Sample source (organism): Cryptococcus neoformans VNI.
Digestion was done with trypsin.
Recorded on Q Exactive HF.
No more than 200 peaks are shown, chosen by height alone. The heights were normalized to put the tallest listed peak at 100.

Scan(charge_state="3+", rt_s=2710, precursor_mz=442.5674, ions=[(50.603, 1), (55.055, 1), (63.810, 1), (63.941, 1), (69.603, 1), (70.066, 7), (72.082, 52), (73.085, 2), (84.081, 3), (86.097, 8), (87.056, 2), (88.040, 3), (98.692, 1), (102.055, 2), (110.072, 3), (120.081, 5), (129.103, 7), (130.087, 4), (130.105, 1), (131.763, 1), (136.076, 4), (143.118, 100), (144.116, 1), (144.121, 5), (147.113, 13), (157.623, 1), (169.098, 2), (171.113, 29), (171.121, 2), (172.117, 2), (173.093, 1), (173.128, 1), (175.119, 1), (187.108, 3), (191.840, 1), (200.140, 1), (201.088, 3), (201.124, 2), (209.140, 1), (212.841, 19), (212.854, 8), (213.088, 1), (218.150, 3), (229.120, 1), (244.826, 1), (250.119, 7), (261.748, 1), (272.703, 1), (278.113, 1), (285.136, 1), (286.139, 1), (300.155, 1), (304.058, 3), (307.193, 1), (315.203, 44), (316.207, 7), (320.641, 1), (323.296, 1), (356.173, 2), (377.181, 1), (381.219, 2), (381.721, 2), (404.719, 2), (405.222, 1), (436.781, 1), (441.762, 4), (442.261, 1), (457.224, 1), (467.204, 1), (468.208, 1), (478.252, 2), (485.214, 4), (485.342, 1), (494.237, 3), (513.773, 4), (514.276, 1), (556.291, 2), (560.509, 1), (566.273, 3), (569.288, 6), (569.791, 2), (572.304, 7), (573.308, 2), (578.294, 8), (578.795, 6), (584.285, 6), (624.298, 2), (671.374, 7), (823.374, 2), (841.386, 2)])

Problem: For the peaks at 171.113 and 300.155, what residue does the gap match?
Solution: Gap of 129.042 observed, consistent with residue mass 129.043 for glutamate (E).

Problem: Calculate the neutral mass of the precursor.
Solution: Multiplying (m/z − 1.00728) by 3 gives a neutral mass of 1324.680 Da.

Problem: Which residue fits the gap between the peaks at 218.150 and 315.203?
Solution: The distance between the peaks is 97.053, which fits the residue mass of proline (P), 97.053.

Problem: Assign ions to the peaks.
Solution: 147.113: y1 +K, 218.150: y2 +A, 315.203: y3 +P, 572.304: y6 +AAD, 671.374: y7 +V, 404.719: y8^2 +H, 478.252: y9^2 +F, 513.773: y10^2 +A, 578.294: y11^2 +E, 171.113: b2 +AV, 300.155: b3 +E, 129.103: y1-H2O, 130.087: y1-NH3, 200.140: y2-H2O, 201.124: y2-NH3, 569.288: y11-H2O^2, 143.118: a2, 169.098: int PA, 173.093: int EA-CO, 201.088: int EA, 213.088: int DP, 229.120: int VE, 285.136: int FH, 356.173: int AFH, 485.214: int EAFH, 70.066: imm. P, 72.082: imm. V, 84.081: imm. K-NH3, 88.040: imm. D, 102.055: imm. E, 110.072: imm. H, 120.081: imm. F, 73.085: imm. V 13C, 130.105: y1-H2O 13C, 144.121: a2 13C, 172.117: b2 13C, 316.207: y3 13C, 405.222: y8^2 13C, 514.276: y10^2 13C, 569.791: y11-H2O^2 13C, 573.308: y6 13C, 578.795: y11^2 13C

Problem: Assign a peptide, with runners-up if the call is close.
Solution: AVEAFHVAADPAK
How sure: confident, 99%

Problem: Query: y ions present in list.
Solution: y1, y2, y3, y6, y7, y8, y9, y10 and y11.